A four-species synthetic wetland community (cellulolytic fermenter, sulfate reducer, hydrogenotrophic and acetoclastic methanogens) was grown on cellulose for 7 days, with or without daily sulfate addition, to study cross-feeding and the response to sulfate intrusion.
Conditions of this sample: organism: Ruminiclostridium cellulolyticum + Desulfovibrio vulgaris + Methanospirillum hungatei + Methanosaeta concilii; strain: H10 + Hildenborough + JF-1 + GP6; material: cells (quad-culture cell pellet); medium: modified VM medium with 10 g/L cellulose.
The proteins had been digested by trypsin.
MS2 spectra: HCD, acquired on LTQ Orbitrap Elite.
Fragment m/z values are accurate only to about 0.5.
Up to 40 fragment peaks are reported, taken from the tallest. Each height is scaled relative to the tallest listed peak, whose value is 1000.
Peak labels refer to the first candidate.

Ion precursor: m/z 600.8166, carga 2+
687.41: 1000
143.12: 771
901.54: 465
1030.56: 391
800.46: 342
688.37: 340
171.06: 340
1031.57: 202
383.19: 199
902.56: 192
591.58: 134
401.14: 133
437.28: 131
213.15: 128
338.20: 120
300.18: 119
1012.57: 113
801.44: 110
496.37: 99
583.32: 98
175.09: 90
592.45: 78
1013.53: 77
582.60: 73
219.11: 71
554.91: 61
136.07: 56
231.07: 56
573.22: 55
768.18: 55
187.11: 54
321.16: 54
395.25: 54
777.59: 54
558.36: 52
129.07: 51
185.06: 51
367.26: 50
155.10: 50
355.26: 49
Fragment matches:
136.07	imm. Y
143.12	a2+
171.06	b2+
175.09	y1+
300.18	b3+
321.16	y2-NH3+
338.20	y2+
383.19	b4-H2O+
401.14	b4+
437.28	y3+
496.37	b5-H2O+
583.32	b6-H2O+ or y4-NH3+
687.41	y5+
688.37	y5+ iso1
800.46	y6+
801.44	y6+ iso1
901.54	y7+
902.56	y7+ iso1
1012.57	y8-H2O+
1030.56	y8+
1031.57	y8+ iso1
Interpretation: GIETISYVYR
Conf.: 0.99
Mass error: +0.0 ppm
Share of listed intensity explained: 81%
Backbone bonds with an ion: 7 of 9
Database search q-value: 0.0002
Taxon: Ruminiclostridium cellulolyticum
Observed mass: 1199.619 Da
Order not shown by the fragments: G1-I2, S6-Y7